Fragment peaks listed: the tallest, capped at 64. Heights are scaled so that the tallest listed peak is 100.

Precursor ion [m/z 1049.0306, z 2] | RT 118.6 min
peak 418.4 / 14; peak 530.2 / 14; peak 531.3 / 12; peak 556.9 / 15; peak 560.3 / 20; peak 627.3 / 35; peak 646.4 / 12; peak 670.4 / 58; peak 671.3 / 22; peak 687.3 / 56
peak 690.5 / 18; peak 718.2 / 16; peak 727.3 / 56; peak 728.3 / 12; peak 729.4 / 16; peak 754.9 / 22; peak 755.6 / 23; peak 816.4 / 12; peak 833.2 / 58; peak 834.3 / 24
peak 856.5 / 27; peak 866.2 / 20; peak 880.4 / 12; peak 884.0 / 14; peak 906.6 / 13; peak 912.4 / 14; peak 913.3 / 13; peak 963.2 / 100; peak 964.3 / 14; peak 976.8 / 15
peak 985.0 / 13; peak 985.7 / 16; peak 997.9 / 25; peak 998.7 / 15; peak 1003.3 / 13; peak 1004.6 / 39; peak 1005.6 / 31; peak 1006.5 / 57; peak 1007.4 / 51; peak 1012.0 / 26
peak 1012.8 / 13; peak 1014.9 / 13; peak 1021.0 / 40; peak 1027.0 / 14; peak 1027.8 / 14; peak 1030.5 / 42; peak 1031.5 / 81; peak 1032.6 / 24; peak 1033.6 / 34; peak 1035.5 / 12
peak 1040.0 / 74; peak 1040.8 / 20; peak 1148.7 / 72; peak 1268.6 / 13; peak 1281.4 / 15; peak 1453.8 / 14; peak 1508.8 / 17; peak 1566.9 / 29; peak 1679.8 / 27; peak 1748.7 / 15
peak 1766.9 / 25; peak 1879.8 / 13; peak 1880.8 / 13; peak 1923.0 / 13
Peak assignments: 418.4: y4, 985.7: y9, 1148.7: y10 +Y, 1508.8: y14, 754.9: y14²⁺, 906.6: y17²⁺ +TSD, 963.2: y18²⁺ +I, 1268.6: b11, 1453.8: b13 +NA, 727.3: b13²⁺, 1566.9: b14 +L, 1679.8: b15 +L, 1766.9: b16 +S, 884.0: b16²⁺, 1879.8: b17 +L, 816.4: b8-H2O, 1923.0: a18, 1040.0: parent-H2O²⁺, 1880.8: b17 13C
Call: [Carbamidomethyl]-DITSDTSGDYRNALLSLAK
Assignment confidence: favoured, 65%
Next best: D[Carbamidomethyl]ITSDTSGDYRNALLSLAK [outside chance, 20%]
Measured neutral mass: 2096.047 Da

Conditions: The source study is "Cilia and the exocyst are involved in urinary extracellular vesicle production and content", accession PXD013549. In terms of species, the sample is from Canis lupus familiaris. Recorded for this sample: strain: MDCK; material: extracellular vesicles from conditioned medium; medium: MEM with 5% exosome-depleted FBS; extract: ultracentrifugation pellet, tryptic digest. Digestion was done with trypsin. Acquired on LTQ Orbitrap Elite. Expect fragment mass errors of up to 0.5 m/z.